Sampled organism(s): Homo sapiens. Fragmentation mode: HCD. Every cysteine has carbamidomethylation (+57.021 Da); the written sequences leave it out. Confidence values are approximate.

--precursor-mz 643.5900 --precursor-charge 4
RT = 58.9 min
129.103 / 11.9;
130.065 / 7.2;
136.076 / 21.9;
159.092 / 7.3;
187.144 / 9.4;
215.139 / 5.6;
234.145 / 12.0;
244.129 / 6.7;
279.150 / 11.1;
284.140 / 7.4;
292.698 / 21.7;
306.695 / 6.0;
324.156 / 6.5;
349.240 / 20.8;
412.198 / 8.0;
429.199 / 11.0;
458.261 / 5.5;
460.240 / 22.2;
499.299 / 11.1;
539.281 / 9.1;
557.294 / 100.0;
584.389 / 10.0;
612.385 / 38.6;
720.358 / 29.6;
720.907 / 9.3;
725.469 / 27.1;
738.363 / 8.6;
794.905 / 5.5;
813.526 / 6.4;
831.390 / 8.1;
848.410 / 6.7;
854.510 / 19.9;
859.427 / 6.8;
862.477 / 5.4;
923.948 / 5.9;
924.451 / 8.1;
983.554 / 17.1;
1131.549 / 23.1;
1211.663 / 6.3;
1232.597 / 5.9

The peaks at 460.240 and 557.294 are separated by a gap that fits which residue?
The separation is 97.054, consistent with proline (P) at residue mass 97.053.

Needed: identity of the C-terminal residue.
Lysine, i.e. K.

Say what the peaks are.
* 129.103 = y1-H2O
* 136.076 = imm. Y
* 159.092 = imm. W
* 215.139 = a2
* 234.145 = y2
* 244.129 = internal DK
* 279.150 = y5^2+
* 284.140 = internal PW
* 324.156 = internal PPE
* 412.198 = internal PWQ
* 458.261 = internal LDKT
* 460.240 = y4
* 539.281 = y5-H2O
* 557.294 = y5
* 720.358 = y6
* 720.907 = b12^2+
* 738.363 = y12^2+
* 794.905 = y13^2+
* 831.390 = y7-NH3
* 848.410 = y7
* 859.427 = y14^2+
* 923.948 = y15^2+
* 924.451 = y15^2+ isotope
* 1131.549 = y9
* 1211.663 = b10
* 1232.597 = y10

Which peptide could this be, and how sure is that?
(ac)-VTKQLLEELDKTPWQYPPESK, probability 0.99

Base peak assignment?
That peak, m/z 557.294, is y5: the last 5 residues (PPESK), charge 1+.

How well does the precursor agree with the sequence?
A theoretical m/z of 643.5890 puts the error at +1.6 ppm.

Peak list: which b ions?
b10 and b12.